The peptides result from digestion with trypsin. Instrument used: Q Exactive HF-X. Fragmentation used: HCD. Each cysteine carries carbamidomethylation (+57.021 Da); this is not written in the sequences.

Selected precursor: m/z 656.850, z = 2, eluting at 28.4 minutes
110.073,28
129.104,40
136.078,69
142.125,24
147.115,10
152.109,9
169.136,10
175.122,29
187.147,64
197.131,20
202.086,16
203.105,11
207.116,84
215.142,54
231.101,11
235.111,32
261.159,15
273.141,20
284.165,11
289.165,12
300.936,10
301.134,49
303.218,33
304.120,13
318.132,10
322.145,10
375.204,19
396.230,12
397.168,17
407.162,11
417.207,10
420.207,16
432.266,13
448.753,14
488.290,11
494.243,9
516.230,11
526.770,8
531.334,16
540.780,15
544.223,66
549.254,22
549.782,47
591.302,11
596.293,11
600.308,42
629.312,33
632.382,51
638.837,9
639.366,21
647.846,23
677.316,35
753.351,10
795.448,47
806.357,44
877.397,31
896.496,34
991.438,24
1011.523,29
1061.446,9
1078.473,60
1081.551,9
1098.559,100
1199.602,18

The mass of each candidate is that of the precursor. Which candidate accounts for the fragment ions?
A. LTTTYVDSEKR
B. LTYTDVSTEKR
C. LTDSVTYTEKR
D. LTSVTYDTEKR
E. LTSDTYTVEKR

Selected: E, LTSDTYTVEKR. The b and y ions that match come to 7 for A, 7 for B, 9 for C, 8 for D and 13 for E.

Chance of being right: 0.99
Identified fragments: 136.078 = immonium Y | 175.122 = y1 | 187.147 = a2 | 197.131 = b2-H2O | 215.142 = b2 | 284.165 = b3-H2O | 303.218 = y2 | 304.120 = internal-TSD | 417.207 = b4 | 432.266 = y3 | 448.753 = y7^2 | 531.334 = y4 | 540.780 = y9-H2O^2 | 549.782 = y9^2 | 591.302 = y10-H2O^2 | 600.308 = y10^2 | 632.382 = y5 | 647.846 = p-H2O^2 | 795.448 = y6 | 896.496 = y7 | 1011.523 = y8 | 1098.559 = y9 | 1199.602 = y10
Looks chimeric with: AYSNAEQEMNR (2+, m/z 656.79): 235.111 = b2 | 289.165 = y2 | 322.145 = b3 | 420.207 = y3 | 549.254 = y4 | 677.316 = y5 | 806.357 = y6 | 877.397 = y7 | 991.438 = y8 | 1078.473 = y9